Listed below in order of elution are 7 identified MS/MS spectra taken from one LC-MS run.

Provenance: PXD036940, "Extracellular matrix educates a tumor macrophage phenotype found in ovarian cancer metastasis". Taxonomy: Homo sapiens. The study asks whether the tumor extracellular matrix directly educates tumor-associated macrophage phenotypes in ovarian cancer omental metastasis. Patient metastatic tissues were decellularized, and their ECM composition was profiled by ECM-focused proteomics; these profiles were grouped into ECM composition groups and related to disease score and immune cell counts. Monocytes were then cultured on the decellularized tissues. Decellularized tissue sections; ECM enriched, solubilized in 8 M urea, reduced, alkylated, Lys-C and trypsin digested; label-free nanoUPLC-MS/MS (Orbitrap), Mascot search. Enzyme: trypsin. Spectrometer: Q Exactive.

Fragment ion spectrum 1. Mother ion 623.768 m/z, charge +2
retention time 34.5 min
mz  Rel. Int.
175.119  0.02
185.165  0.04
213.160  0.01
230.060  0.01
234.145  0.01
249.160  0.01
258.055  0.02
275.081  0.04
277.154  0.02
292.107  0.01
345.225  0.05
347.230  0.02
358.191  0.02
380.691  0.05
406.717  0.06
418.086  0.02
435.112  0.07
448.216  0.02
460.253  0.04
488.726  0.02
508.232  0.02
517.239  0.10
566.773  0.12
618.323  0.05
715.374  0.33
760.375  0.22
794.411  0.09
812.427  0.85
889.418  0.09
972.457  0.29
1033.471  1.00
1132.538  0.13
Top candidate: C[Carbamidomethyl]NC[Carbamidomethyl]PPGLSGER - 99%
Elemental formula: C48H79N17O18S2
Explained intensity: 49%
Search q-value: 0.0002
Annotated peaks: [(812.427, "y8"), (715.374, "y7"), (972.457, "y9"), (794.411, "y8-H2O"), (435.112, "b3"), (406.717, "y8^2"), (618.323, "y6"), (275.081, "b2"), (358.191, "y7^2"), (448.216, "y4"), (418.086, "b3-NH3"), (258.055, "b2-NH3"), (175.119, "y1")]

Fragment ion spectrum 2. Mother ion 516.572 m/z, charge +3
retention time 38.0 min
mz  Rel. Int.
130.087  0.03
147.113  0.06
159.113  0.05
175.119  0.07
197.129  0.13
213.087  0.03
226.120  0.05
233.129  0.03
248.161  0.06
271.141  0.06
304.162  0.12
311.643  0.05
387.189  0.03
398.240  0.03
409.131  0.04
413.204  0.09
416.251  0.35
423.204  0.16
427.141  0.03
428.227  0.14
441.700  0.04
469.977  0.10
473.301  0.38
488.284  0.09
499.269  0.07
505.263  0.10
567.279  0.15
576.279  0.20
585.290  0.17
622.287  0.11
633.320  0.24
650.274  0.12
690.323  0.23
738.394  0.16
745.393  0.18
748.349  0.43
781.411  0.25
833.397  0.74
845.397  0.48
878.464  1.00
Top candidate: TPSLDAEGSNC[Carbamidomethyl]PATK - 90%
Elemental formula: C62H102N18O26S
Explained intensity: 19%
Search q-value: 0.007
Annotated peaks: [(416.251, "y4"), (690.323, "y6"), (576.279, "y5"), (585.290, "b6"), (567.279, "b6-H2O"), (147.113, "y1"), (248.161, "y2"), (130.087, "y1-NH3"), (398.240, "y4-H2O")]

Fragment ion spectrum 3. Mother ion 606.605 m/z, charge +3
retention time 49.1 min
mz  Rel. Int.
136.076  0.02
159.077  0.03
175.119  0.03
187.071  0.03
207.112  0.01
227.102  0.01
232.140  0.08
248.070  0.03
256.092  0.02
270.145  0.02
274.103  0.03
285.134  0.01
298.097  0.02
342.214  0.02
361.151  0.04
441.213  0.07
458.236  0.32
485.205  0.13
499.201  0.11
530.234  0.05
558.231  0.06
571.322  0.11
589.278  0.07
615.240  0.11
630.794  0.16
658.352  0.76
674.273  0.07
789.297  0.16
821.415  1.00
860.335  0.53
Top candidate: DASFHC[Carbamidomethyl]AAHYSLPEGR - 99%
Elemental formula: C78H112N24O25S
Explained intensity: 91%
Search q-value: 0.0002
Annotated peaks: [(821.415, "y7"), (658.352, "y6"), (860.335, "b8"), (458.236, "y4"), (630.794, "y11^2"), (789.297, "b7"), (571.322, "y5"), (499.201, "b9^2"), (615.240, "b11-H2O^2"), (232.140, "y2"), (441.213, "y4-NH3"), (558.231, "b5"), (530.234, "a5"), (159.077, "a2"), (187.071, "b2"), (274.103, "b3"), (175.119, "y1"), (136.076, "immonium Y"), (256.092, "b3-H2O"), (298.097, "int. HC[Carbamidomethyl]"), (285.134, "int. FH"), (227.102, "int. PE")]

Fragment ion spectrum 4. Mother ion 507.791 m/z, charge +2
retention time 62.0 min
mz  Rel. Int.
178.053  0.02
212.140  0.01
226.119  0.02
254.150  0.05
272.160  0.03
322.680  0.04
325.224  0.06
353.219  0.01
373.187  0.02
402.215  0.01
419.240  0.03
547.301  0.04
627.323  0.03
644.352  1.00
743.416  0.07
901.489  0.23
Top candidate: LGTVPQFPR - 99%
Elemental formula: C47H75N13O12
Explained intensity: 95%
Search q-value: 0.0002
Annotated peaks: [(644.352, "y5"), (901.489, "y8"), (743.416, "b7"), (254.150, "b3-H2O"), (322.680, "y5^2"), (547.301, "y4"), (627.323, "y5-NH3"), (272.160, "b3"), (419.240, "y3"), (373.187, "int. PQF"), (226.119, "int. PQ"), (402.215, "y3-NH3"), (353.219, "b4-H2O")]

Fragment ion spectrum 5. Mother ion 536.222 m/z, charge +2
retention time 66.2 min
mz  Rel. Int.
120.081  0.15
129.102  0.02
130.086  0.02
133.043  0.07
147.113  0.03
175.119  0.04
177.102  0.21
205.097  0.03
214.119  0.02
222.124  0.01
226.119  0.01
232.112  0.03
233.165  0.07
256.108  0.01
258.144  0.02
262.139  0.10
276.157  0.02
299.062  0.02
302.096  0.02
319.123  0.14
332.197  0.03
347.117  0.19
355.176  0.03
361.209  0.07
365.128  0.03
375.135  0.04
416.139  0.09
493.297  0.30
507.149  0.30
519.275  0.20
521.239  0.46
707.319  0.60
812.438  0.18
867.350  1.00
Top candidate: GFC[Carbamidomethyl]WC[Carbamidomethyl]VDK - 99%
Elemental formula: C47H66N12O13S2
Explained intensity: 73%
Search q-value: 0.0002
Annotated peaks: [(867.350, "y6"), (707.319, "y5"), (521.239, "y4"), (507.149, "int. C[Carbamidomethyl]WC[Carbamidomethyl]"), (177.102, "a2"), (347.117, "b3-H2O"), (120.081, "immonium F"), (262.139, "y2"), (361.209, "y3"), (133.043, "immonium C(cam)"), (375.135, "int. C[Carbamidomethyl]VD"), (205.097, "b2"), (147.113, "y1"), (365.128, "b3"), (129.102, "y1-H2O"), (130.086, "y1-NH3")]

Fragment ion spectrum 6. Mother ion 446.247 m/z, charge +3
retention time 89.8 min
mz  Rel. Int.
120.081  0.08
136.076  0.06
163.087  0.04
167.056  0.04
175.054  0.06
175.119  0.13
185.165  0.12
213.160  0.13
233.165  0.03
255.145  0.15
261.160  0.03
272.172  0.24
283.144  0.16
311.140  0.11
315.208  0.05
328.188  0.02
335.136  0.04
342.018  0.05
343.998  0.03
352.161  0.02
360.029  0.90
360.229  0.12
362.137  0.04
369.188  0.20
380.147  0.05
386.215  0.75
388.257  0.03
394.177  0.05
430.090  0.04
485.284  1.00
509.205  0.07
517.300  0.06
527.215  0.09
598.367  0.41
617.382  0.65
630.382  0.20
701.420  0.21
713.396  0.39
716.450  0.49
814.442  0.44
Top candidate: VLFYTDLVNPR - 99%
Elemental formula: C63H97N15O17
Explained intensity: 61%
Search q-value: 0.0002
Annotated peaks: [(485.284, "y4"), (386.215, "y3"), (814.442, "y7"), (598.367, "y5"), (713.396, "y6"), (272.172, "y2"), (369.188, "y3-NH3"), (283.144, "int. FY-CO"), (255.145, "y2-NH3"), (213.160, "b2"), (175.119, "y1"), (185.165, "a2"), (360.229, "b3"), (311.140, "int. FY"), (527.215, "int. FYTD"), (120.081, "immonium F"), (136.076, "immonium Y"), (380.147, "int. YTD"), (362.137, "int. YTD-H2O"), (261.160, "int. LF"), (233.165, "int. LF-CO"), (328.188, "int. DLV")]

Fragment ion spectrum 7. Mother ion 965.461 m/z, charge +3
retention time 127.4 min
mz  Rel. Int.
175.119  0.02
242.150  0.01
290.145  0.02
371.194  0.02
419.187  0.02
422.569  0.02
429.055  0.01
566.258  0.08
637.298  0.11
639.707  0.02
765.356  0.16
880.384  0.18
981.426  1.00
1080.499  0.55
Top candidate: LQELESLIANLGTGDEMVTDQAFEDR - 90%
Elemental formula: C122H196N32O47S
Explained intensity: 97%
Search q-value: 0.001
Annotated peaks: [(981.426, "y8"), (1080.499, "y9"), (880.384, "y7"), (765.356, "y6"), (637.298, "y5"), (566.258, "y4"), (371.194, "b3"), (419.187, "y3"), (175.119, "y1"), (290.145, "y2"), (242.150, "b2")]